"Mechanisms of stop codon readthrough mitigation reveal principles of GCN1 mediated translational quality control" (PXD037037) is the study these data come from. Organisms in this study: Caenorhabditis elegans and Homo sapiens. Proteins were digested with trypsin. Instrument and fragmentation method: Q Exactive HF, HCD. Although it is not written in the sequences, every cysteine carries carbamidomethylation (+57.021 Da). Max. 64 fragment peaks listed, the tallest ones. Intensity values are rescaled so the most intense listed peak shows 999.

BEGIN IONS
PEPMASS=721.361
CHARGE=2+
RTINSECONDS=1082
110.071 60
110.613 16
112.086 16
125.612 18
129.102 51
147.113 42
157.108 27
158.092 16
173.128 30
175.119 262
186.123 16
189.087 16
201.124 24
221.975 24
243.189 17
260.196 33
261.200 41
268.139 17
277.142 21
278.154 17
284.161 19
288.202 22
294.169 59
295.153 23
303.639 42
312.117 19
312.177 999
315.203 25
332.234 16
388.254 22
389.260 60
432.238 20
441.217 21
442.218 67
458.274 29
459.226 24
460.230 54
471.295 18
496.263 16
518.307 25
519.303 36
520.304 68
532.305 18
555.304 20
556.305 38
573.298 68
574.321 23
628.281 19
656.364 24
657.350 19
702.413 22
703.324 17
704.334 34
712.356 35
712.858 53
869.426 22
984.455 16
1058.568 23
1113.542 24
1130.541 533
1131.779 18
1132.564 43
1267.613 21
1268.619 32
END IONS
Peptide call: STLRDQINSDHR (99%)
Modified residues: none
Molecular formula: C57H96N22O22
Calculated monoisotopic mass: 1440.7070 Da
Backbone bonds with an ion: 6 of 11
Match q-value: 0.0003
Organism: Homo sapiens
What each peak is: 175.119 [y_1] | 312.177 [y_2] | 628.281 [y_5] | 869.426 [y_7] | 984.455 [y_8] | 189.087 [b_2] | 458.274 [b_4] | 573.298 [b_5] | 1130.541 [b_10] | 1267.613 [b_11] | 157.108 [y_1-H2O] | 158.092 [y_1-NH3] | 294.169 [y_2-H2O] | 295.153 [y_2-NH3] | 284.161 [b_3-H2O] | 712.356 [precursor-H2O++] | 712.858 [precursor-NH3++] | 110.071 [immonium H] | 112.086 [immonium R-NH3] | 1268.619 [b_11 13C]